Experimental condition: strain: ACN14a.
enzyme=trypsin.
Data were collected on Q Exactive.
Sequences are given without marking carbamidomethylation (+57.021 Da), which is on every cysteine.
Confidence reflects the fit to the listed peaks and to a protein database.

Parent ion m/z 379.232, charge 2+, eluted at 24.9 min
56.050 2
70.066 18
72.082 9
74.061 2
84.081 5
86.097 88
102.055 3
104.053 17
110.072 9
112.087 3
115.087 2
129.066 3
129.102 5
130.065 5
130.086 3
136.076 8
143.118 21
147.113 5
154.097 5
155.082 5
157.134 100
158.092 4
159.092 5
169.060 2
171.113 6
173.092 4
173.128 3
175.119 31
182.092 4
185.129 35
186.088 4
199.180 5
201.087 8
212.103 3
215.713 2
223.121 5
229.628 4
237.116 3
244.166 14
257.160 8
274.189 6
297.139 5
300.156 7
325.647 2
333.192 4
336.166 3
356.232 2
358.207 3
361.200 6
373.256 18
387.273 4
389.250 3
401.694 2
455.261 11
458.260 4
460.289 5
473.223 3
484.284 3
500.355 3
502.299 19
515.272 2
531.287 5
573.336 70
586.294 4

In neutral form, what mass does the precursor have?
Taking the proton mass 1.00728 off the m/z and then multiplying by 2 gives 756.449 Da.

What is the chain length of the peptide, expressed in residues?
The peptide is 7 residues long.

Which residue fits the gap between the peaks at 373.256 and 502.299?
Measured gap 129.043 versus residue mass 129.043: a match to glutamate (E).

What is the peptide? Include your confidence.
ALAEVVR
Reliability: 0.99

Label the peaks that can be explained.
175.12 = y1, 274.19 = y2, 373.26 = y3, 502.30 = y4, 573.34 = y5, 185.13 = b2, 158.09 = y1-NH3, 257.16 = y2-NH3, 356.23 = y3-NH3, 157.13 = a2, 173.09 = int. AE-CO, 201.09 = int. AE, 300.16 = int. AEV, 72.08 = V immonium, 86.10 = L/I immonium, 102.06 = E immonium, 112.09 = R-NH3 immonium

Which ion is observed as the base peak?
m/z 157.134, ion a2, the first 2 residues (AL), charge 1+, minus CO.

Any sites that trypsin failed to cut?
There are none.

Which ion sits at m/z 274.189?
You are looking at y2 at m/z 274.189, which corresponds to the last 2 residues (VR), charge 1+.

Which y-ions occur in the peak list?
y1, y2, y3, y4 and y5.